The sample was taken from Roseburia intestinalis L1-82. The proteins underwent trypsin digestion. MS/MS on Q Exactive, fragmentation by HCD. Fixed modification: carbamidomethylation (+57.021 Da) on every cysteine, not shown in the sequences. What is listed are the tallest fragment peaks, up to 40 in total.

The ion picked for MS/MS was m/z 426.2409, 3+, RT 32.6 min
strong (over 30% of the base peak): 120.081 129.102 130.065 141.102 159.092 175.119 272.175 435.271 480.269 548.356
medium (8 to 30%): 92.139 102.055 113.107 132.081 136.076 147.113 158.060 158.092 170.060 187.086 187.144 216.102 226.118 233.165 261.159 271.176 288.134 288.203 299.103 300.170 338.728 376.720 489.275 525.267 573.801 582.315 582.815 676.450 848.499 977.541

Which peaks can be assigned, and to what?
102.055 is imm E; 120.081 is imm F; 158.092 is y1-NH3; 159.092 is imm W; 175.119 is y1; 233.165 is internal IF-CO; 261.159 is internal IF; 271.176 is y2-NH3; 272.175 is a2; 288.203 is y2; 300.170 is b2; 338.728 is y5++; 435.271 is y3; 480.269 is y8-H2O++; 489.275 is y8++; 548.356 is y4; 573.801 is y9-NH3++; 582.315 is y9++; 582.815 is y9++ isotope; 676.450 is y5; 848.499 is y7; 977.541 is y8

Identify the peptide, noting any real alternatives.
* LWEGDKIFLR (prob. 99%)

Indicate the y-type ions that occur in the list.
y1, y2, y3, y4, y5, y7, y8 and y9.